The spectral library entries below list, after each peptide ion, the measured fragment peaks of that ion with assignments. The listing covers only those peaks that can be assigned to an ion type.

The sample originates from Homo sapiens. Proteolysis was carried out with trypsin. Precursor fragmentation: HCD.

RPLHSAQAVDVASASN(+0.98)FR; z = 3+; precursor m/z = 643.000
- 120.081 [13] [imm F]
- 143.118 [7] [AV-CO internal]
- 159.077 [5] [SA internal]
- 171.113 [5] [AV internal]
- 175.119 [18] [y1]
- 187.108 [5] [VD-CO internal]
- 215.103 [4] [VD internal]
- 223.155 [4] [LH-CO internal]
- 251.150 [8] [LH internal]
- 322.188 [100] [y2]
- 322.686 [4] [b6-H2O 2+]
- 331.693 [6] [b6 2+]
- 386.713 [4] [b7-H2O 2+]
- 395.720 [55] [b7 2+]
- 422.729 [4] [b8-NH3 2+]
- 431.240 [50] [b8 2+]
- 437.217 [8] [y3]
- 480.773 [8] [b9 2+]
- 504.308 [8] [b4]
- 524.247 [8] [y4]
- 529.777 [4] [b10-NH3 2+]
- 538.287 [70] [b10 2+]
- 587.821 [7] [b11 2+]
- 595.288 [9] [y5]
- 614.819 [4] [b12-NH3 2+]
- 623.336 [5] [b12 2+]
- 662.381 [12] [b6]
- 682.315 [26] [y6]
- 735.345 [4] [y7-H2O]
- 753.354 [31] [y7]
- 790.426 [7] [b7]
- 833.477 [5] [a8]
- 852.418 [10] [y8]
- 861.474 [10] [b8]
- 868.429 [5] [b17-NH3 2+]
- 949.441 [6] [y9-H2O]
- 967.449 [23] [y9]
- 1066.512 [6] [y10]
- 1075.569 [16] [b10]
- 1137.544 [6] [y11]
Posterior probability: 0.99

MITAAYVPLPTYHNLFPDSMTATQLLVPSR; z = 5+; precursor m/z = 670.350
- 120.081 [41] [imm F]
- 136.076 [38] [imm Y]
- 169.134 [6] [VP-CO internal]
- 173.092 [11] [TA internal]
- 175.119 [20] [y1]
- 183.150 [28] [PL-CO internal]
- 187.145 [8] [IT-CO internal]
- 197.129 [10] [VP internal]
- 199.181 [11] [LL-CO internal]
- 211.145 [15] [PL internal]
- 213.087 [10] [PD internal]
- 215.139 [7] [IT internal]
- 217.137 [37] [a2]
- 227.176 [9] [LL internal]
- 230.113 [13] [TQ internal]
- 242.150 [8] [QL internal]
- 244.128 [11] [TAA internal]
- 245.132 [16] [b2]
- 282.109 [8] [PDS-H2O internal]
- 300.118 [11] [PDS internal]
- 306.146 [9] [AAY internal]
- 342.177 [13] [y3-NH3]
- 346.179 [7] [b3]
- 359.204 [100] [y3]
- 399.205 [8] [b4-H2O]
- 407.195 [8] [TAAY internal]
- 417.216 [7] [b4]
- 458.273 [75] [y4]
- 488.253 [31] [b5]
- 571.358 [94] [y5]
- 623.322 [7] [a6]
- 633.309 [17] [b6-H2O]
- 651.318 [33] [b6]
- 684.444 [54] [y6]
- 726.357 [17] [PTYHNL internal]
- 732.383 [15] [b7-H2O]
- 750.387 [22] [b7]
- 812.505 [24] [y7]
- 823.418 [8] [y15-NH3 2+]
- 913.556 [20] [y8]
- 936.497 [14] [y17-H2O 2+]
- 984.591 [13] [y9]
- 1085.641 [5] [y10]
Posterior probability: 0.99

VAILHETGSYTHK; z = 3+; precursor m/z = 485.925
- 129.103 [66] [y1-H2O]
- 130.087 [25] [y1-NH3]
- 136.076 [38] [imm Y]
- 143.118 [63] [a2]
- 147.113 [37] [y1]
- 171.113 [42] [b2]
- 266.162 [19] [y2-H2O]
- 284.172 [25] [y2]
- 364.235 [24] [ILH internal]
- 380.194 [16] [LHE internal]
- 385.219 [13] [y3]
- 435.274 [13] [AILH internal]
- 493.281 [10] [ILHE internal]
- 530.247 [100] [y9 2+]
- 548.282 [9] [y4]
- 635.317 [11] [y5]
- 643.333 [25] [y11 2+]
- 669.846 [12] [y12-H2O 2+]
- 678.850 [50] [y12 2+]
- 692.338 [23] [y6]
- 775.371 [12] [y7-H2O]
- 793.388 [49] [y7]
- 904.416 [21] [y8-H2O]
- 922.429 [53] [y8]
- 1059.488 [28] [y9]
Posterior probability: 0.99

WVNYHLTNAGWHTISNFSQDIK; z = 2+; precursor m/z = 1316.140
- 129.103 [8] [y1-H2O]
- 147.113 [8] [y1]
- 159.092 [7] [imm W]
- 258.160 [14] [a2]
- 260.196 [22] [y2]
- 286.154 [6] [b2]
- 375.225 [9] [y3]
- 400.197 [26] [b3]
- 415.173 [6] [NYH internal]
- 503.285 [7] [y4]
- 563.262 [9] [b4]
- 590.319 [42] [y5]
- 672.324 [36] [a5]
- 700.319 [56] [b5]
- 737.382 [19] [y6]
- 813.405 [50] [b6]
- 834.412 [8] [y7-NH3]
- 851.427 [23] [y7]
- 914.451 [20] [b7]
- 938.460 [69] [y8]
- 1012.482 [6] [b17-H2O 2+]
- 1028.493 [21] [b8]
- 1035.026 [26] [y18 2+]
- 1051.562 [44] [y9]
- 1099.537 [29] [b9]
- 1116.548 [8] [y19 2+]
- 1135.558 [6] [y10-NH3]
- 1139.530 [6] [b10-NH3]
- 1152.593 [33] [y10]
- 1156.539 [24] [b10]
- 1173.566 [31] [y20 2+]
- 1177.539 [8] [b20-H2O 2+]
- 1178.035 [27] [b20-NH3 2+]
- 1186.549 [69] [b20 2+]
- 1234.084 [7] [b21-H2O 2+]
- 1243.080 [23] [b21 2+]
- 1289.663 [42] [y11]
- 1307.146 [34] [prec-H2O 2+]
- 1307.631 [100] [prec-NH3 2+]
- 1342.627 [21] [b11]
- 1475.733 [7] [y12]
- 1479.702 [20] [b12]
- 1532.757 [36] [y13]
- 1603.771 [15] [y14]
- 1693.806 [18] [b14]
- 1694.818 [25] [b14 isotope]
- 1717.835 [15] [y15]
- 1818.883 [32] [y16]
- 1931.933 [21] [y17]
Posterior probability: 0.99